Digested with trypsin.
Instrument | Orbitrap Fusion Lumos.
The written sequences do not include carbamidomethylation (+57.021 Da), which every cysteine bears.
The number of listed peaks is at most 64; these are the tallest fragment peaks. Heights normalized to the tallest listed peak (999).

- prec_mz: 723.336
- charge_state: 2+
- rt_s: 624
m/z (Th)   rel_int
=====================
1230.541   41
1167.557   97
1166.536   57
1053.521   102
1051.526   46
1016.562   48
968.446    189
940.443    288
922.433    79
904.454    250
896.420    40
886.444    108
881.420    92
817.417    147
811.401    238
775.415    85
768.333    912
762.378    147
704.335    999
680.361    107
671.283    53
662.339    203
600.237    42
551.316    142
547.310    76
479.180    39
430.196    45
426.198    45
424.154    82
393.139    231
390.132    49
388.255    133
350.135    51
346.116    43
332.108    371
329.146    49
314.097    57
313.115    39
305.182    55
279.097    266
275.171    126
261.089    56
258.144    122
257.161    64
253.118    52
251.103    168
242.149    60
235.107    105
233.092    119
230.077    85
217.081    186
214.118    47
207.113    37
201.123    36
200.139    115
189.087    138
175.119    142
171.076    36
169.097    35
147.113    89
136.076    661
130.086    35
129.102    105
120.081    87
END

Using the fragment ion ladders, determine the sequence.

Converting the precursor at m/z 723.336 (2+) to neutral mass gives 1444.657 Da.

The y ladder begins at 19.018 (water plus a proton) and is read from the C-terminus:
y1 147.113: +128.095 = K
y2 275.171: +128.058 = Q
y3 388.255: +113.084 = L/I
y4 551.316: +163.061 = Y
y5 680.361: +129.045 = E
y6 811.401: +131.040 = M
y7 940.443: +129.042 = E
y8 1053.521: +113.078 = L/I
y9 1167.557: +114.036 = N
Remaining mass between the last y ion and MH+: 278.11 = a gap that may be D + Y, or F + M (this step gives no order)

Starting from a proton (1.007), the b series reads from the N-terminus:
b2 279.097: +278.090 = a gap that may be D + Y, or F + M, or M + M(+15.99) (this step gives no order)
b3 393.139: +114.042 = N

From these steps alone: [278.090]NLEMEYLQK. Mass does not tell L from I, so L stands for either.

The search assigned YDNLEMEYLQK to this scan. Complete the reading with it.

The gap of 278.090 is YD, calculated 278.090.
Whole peptide: calculated 1444.654 Da, measured 1444.657.

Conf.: 99%
Marked peaks: 147.113 -> y(1) | 275.171 -> y(2) | 388.255 -> y(3) | 551.316 -> y(4) | 680.361 -> y(5) | 811.401 -> y(6) | 940.443 -> y(7) | 1053.521 -> y(8) | 1167.557 -> y(9) | 279.097 -> b(2) | 393.139 -> b(3) | 129.102 -> y(1)-18 | 130.086 -> y(1)-17 | 257.161 -> y(2)-18 | 258.144 -> y(2)-17 | 922.433 -> y(7)-18 | 261.089 -> b(2)-18 | 251.103 -> a(2) | 390.132 -> internal-EME | 424.154 -> internal-MEY | 136.076 -> imm(Y)